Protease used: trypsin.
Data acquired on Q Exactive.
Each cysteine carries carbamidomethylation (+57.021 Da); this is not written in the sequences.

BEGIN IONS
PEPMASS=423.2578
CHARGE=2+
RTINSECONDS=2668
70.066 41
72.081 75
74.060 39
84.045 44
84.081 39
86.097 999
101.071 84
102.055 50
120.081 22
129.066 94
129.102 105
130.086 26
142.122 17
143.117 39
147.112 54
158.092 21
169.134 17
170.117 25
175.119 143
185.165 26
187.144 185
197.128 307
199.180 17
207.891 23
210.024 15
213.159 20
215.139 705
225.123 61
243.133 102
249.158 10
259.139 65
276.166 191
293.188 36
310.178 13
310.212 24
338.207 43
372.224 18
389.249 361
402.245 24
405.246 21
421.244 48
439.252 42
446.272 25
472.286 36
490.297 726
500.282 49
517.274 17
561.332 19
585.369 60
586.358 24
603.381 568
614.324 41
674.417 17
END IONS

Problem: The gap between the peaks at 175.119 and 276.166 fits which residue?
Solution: The gap comes to 101.047. The residue that fits is threonine (T), residue mass 101.048.

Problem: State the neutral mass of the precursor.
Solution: Using (m/z − 1.00728) × 2, the mass is 844.501 Da.

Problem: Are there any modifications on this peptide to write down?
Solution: Nope.

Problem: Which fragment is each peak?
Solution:
  74.060 T immonium
  84.045 E-H2O immonium
  86.097 L/I immonium
  102.055 a1
  158.092 y1-NH3
  175.119 y1
  215.139 a2
  225.123 b2-H2O
  243.133 b2
  259.139 y2-NH3
  276.166 y2
  293.188 y5-H2O^2
  338.207 b3-H2O
  372.224 y3-NH3
  389.249 y3
  439.252 b4-H2O
  472.286 y4-H2O
  490.297 y4
  585.369 y5-H2O
  586.358 y5-NH3
  603.381 y5

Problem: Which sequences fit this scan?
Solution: EILTLTR
Estimated confidence: 99%